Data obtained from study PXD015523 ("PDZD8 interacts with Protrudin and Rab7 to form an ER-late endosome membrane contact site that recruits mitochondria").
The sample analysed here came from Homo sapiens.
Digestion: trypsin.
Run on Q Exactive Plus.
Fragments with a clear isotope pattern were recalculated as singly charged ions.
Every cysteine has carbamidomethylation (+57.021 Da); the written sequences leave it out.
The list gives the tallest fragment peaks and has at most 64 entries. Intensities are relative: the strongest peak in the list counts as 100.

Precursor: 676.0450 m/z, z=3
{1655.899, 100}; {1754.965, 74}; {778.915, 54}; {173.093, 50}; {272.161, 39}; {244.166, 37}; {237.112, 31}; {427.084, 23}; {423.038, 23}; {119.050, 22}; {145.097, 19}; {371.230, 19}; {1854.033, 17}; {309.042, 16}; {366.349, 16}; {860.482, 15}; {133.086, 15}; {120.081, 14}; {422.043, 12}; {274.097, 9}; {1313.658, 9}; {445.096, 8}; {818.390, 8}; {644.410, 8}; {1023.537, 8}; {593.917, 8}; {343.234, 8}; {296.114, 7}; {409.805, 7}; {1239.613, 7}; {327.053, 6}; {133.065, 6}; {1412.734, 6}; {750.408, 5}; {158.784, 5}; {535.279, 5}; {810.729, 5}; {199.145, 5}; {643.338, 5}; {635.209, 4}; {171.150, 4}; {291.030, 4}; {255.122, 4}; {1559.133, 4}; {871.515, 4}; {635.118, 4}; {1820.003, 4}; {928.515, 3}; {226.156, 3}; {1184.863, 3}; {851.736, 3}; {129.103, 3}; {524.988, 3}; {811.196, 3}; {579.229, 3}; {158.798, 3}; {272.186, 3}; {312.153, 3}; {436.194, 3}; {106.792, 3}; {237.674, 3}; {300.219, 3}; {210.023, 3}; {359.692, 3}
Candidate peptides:
1) TAVVVGTITDDVRVQEVPK - highly likely, 90%
Formula: C88H152N24O30 | Mass error: +1.3 ppm | Intensity explained: 54% | Backbone bonds with an ion: 8 of 18 | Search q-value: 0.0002 | Protein match: Large ribosomal subunit protein eL18 (RPL18, Q07020) | Position in protein: 79-97
Matched peaks: y1-H2O at 129.103 | a2 at 145.097 | int. VV-CO at 171.150 | b2 at 173.093 | int. VV at 199.145 | y2-H2O at 226.156 | y2 at 244.166 | b3 at 272.161 | y3 at 343.234 | b4 at 371.230 | y11++ at 643.338 | y13++ at 750.408 | y14++ at 778.915 | y15 at 1655.899 | y16 at 1754.965 | y17 at 1854.033